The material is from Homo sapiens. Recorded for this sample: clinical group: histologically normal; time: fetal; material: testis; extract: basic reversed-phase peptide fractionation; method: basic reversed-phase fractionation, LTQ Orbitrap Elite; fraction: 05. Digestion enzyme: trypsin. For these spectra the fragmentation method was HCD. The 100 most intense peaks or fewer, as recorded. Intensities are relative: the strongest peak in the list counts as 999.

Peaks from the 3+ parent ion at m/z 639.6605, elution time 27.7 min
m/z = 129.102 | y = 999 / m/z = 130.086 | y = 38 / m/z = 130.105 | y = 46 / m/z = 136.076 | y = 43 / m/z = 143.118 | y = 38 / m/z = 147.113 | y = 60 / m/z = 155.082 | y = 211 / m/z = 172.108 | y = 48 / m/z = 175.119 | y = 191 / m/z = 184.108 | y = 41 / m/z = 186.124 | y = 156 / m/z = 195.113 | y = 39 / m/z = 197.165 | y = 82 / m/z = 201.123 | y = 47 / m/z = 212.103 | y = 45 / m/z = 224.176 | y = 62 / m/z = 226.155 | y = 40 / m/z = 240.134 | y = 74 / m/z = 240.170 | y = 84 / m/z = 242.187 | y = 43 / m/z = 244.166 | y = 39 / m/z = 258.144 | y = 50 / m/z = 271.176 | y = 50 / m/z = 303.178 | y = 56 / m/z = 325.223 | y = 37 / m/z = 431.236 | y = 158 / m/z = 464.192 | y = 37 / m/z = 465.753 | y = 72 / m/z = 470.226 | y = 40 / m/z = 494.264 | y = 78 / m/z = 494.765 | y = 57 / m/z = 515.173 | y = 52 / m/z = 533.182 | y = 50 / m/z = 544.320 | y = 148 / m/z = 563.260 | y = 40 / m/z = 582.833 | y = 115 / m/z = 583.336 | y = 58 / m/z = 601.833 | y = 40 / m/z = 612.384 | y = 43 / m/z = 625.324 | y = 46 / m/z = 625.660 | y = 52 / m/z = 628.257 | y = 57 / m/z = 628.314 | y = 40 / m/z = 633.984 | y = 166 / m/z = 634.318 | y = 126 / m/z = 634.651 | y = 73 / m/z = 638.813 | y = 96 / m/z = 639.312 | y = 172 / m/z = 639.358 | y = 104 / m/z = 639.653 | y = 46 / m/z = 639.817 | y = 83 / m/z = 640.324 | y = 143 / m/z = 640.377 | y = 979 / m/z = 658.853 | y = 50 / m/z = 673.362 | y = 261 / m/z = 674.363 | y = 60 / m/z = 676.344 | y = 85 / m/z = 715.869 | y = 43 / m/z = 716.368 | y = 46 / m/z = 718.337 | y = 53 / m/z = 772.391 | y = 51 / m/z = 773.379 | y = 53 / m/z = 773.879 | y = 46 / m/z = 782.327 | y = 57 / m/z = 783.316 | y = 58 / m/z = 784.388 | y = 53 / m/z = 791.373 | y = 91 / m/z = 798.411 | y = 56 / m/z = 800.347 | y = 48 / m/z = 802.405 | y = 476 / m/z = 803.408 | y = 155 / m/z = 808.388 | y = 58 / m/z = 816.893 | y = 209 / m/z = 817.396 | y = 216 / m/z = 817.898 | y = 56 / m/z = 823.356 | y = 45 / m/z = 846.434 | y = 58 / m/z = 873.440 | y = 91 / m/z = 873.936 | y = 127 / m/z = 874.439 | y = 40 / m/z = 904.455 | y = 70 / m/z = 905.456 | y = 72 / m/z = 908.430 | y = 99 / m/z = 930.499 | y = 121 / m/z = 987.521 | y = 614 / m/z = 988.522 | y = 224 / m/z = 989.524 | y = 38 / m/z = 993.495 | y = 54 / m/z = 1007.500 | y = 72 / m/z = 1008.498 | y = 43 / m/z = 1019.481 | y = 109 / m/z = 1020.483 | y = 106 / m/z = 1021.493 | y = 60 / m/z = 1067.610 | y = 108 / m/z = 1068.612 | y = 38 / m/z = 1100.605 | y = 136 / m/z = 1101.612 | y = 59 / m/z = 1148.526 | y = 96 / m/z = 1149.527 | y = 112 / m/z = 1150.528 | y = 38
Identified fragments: 175.119: y1 +R, 303.178: y2 +Q, 431.236: y3 +Q, 544.320: y4 +I, 673.362: y5 +E, 802.405: y6 +E, 930.499: y7 +K, 465.753: y7++, 987.521: y8 +G, 494.264: y8++, 1100.605: y9 +I, 715.869: y12++ +DNT, 773.379: y13++ +D, 816.893: y14++ +S, 873.440: y15++ +L, 172.108: b1 +(carb)-K, 784.388: y6-H2O, 808.388: y14-NH3++, 470.226: b4-NH3, 800.347: b7-NH3, 633.984: precursor-NH3+++, 186.124: internal GK, 201.123: internal LS, 240.134: internal KE-H2O, 258.144: internal KE, 494.765: y8++ isotope, 634.318: precursor-NH3+++ isotope, 634.651: precursor-NH3+++ 2nd isotope, 674.363: y5 isotope, 716.368: y12++ isotope, 773.879: y13++ isotope, 803.408: y6 isotope, 817.396: y14++ isotope, 817.898: y14++ 2nd isotope, 873.936: y15++ isotope, 874.439: y15++ 2nd isotope, 988.522: y8 isotope, 989.524: y8 2nd isotope, 1101.612: y9 isotope
Top hit: (carb)-KLSDDNTIGKEEIQQR (secure, 99%)
Chemical formula: C78H133N25O31
Precursor error: -0.1 ppm
Intensity explained: 45%
Backbone bonds with an ion: 13 of 15
Protein match: Spectrin alpha chain, non-erythrocytic 1 (SPTAN1, Q13813)
Observed mass: 1915.960 Da
Order not fixed by the main ion series: D5-T7